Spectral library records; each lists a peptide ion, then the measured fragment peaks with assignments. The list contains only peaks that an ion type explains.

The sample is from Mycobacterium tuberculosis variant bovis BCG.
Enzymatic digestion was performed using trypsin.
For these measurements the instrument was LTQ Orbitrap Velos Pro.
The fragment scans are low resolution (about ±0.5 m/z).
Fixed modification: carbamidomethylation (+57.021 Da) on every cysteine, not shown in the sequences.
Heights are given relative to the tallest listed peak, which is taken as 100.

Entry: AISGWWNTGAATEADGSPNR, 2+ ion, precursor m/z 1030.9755
386.2 39 y3+
530.3 50 y5+
645.3 49 y6+
701.3 21 b6+
716.4 58 y7+
717.3 21 y7+ isotope
845.5 48 y8+
898.5 26 b8-H2O+
916.4 19 b8+
939.1 63 y18++
946.5 80 y9+
947.5 36 y9+ isotope
1017.5 91 y10+
1018.5 52 y10+ isotope
1088.6 30 y11+
1097.5 26 b11-H2O+
1115.6 17 b11+
1145.6 100 y12+
1146.6 59 y12+ isotope
1198.6 19 b12-H2O+
1246.6 50 y13+
1247.6 39 y13+ isotope
1343.6 23 y14-NH3+
1360.6 83 y14+
1361.6 68 y14+ isotope
1531.7 25 b15+
1532.8 17 b15+ isotope
1546.7 52 y15+
1547.7 39 y15+ isotope
1657.8 17 b17-H2O+
1675.8 20 b17+
Conf.: firm

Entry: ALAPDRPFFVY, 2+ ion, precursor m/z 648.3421
256.1 5 b3+
281.1 6 y2+
508.4 9 b9++
520.8 43 y8++
556.4 39 y9++
557.9 100 b10++
624.4 5 b6+
639.5 7 parent-H2O++
868.5 5 b8+
1015.6 29 b9+
1016.5 7 b9+ isotope
1040.5 40 y8+
1041.6 11 y8+ isotope
1111.6 9 y9+
1112.6 4 y9+ isotope
1114.6 20 b10+
1115.7 7 b10+ isotope
Conf.: firm